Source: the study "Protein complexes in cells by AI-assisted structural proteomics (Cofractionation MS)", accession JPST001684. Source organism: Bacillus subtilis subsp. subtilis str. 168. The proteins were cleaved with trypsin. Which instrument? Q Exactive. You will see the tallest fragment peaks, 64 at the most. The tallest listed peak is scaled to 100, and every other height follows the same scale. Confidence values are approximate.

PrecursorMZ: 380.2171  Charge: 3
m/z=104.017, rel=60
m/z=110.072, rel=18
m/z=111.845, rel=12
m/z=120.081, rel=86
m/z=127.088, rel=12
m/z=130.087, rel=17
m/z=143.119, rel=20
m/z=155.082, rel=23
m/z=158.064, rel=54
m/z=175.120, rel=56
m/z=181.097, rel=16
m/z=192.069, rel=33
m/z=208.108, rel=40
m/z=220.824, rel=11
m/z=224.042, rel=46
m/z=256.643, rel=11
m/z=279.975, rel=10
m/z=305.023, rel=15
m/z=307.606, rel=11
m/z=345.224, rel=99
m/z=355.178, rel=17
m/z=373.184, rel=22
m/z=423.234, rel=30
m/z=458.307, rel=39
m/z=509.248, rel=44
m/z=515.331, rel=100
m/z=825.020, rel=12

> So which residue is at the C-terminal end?
R (arginine).

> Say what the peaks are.
* 175.120 = y1
* 345.224 = y3
* 458.307 = y4
* 515.331 = y5
* 373.184 = b3
* 208.108 = b2-H2O
* 355.178 = b3-H2O
* 509.248 = b5-H2O
* 127.088 = internal PG-CO
* 155.082 = internal PG
* 120.081 = imm F

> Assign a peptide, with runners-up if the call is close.
  QPFPGPGLGIR - 0.99

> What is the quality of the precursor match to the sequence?
theoretical_mz=380.2171; error=0.0 ppm.

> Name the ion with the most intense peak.
Assignment for m/z 515.331: y5, i.e. the last 5 residues (GLGIR), charge 1+.